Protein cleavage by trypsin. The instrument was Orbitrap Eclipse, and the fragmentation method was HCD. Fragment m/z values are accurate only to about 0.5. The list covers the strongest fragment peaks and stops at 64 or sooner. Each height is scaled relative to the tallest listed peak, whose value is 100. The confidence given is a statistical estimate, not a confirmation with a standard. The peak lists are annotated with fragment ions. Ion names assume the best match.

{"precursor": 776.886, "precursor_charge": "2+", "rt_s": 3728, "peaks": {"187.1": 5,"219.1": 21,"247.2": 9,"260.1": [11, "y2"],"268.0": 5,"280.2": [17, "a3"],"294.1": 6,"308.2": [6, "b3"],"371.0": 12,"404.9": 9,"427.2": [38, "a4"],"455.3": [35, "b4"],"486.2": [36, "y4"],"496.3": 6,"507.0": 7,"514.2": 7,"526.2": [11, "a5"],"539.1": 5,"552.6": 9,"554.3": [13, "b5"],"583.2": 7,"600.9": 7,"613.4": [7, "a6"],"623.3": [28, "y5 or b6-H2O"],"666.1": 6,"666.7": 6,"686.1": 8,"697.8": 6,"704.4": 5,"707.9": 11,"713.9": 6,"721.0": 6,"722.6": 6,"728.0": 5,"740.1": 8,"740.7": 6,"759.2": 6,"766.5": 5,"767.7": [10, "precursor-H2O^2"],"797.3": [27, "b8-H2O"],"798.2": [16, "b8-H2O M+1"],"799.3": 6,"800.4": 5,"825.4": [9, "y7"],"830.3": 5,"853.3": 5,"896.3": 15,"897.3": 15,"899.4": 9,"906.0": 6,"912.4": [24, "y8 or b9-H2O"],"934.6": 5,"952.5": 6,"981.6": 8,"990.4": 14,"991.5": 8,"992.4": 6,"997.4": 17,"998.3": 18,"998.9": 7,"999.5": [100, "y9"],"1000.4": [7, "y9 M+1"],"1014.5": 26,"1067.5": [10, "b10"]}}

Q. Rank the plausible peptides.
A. [Gln->pyro-Glu]-QPVFVSSSDHPELK - 0.99